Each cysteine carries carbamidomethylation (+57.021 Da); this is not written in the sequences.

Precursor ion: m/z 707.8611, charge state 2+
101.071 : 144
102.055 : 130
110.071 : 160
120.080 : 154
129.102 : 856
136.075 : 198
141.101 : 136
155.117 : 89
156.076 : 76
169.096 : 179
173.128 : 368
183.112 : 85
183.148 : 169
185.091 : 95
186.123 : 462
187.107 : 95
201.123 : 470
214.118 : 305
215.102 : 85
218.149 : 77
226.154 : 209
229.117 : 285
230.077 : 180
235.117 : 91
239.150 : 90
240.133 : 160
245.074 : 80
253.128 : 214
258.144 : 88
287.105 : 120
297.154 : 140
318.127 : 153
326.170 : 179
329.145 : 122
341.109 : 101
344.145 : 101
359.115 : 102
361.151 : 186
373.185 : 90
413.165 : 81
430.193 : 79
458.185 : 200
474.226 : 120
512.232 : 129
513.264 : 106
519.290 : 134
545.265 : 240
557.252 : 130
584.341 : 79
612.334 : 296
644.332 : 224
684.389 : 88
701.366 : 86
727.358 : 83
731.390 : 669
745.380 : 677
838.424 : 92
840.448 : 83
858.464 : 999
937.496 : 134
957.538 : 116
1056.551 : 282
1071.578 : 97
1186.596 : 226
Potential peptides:
1. VEDNVLTVARPSD (high)
Mods: none
Formula: C59H99N17O23
Monoisotopic mass: 1413.7100 Da
Explained intensity: 37%
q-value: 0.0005
Protein: Large ribosomal subunit protein uL6 (rplF, P46898)
Precursor neutral mass: 1413.708 Da
Cleavage: one end was not made by the enzyme
Annotation: 102.055 is imm E, 201.123 is a2, 229.117 is b2, 318.127 is y3, 329.145 is internal DNV, 341.109 is internal EDN-H2O, 344.145 is b3, 359.115 is internal EDN, 430.193 is a4, 458.185 is b4, 474.226 is y4, 545.265 is y5, 557.252 is b5, 644.332 is y6, 745.380 is y7, 840.448 is y8-H2O, 858.464 is y8, 957.538 is y9, 1071.578 is y10, 1186.596 is y11

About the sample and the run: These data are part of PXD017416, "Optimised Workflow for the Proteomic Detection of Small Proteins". The sample was sourced from Bacillus subtilis subsp. subtilis str. 168. Experimental condition: strain: 168 trp+; material: cells (intracellular proteins); extract: Lys-C digest; method: Q Exactive, HCD. Fragmentation by HCD.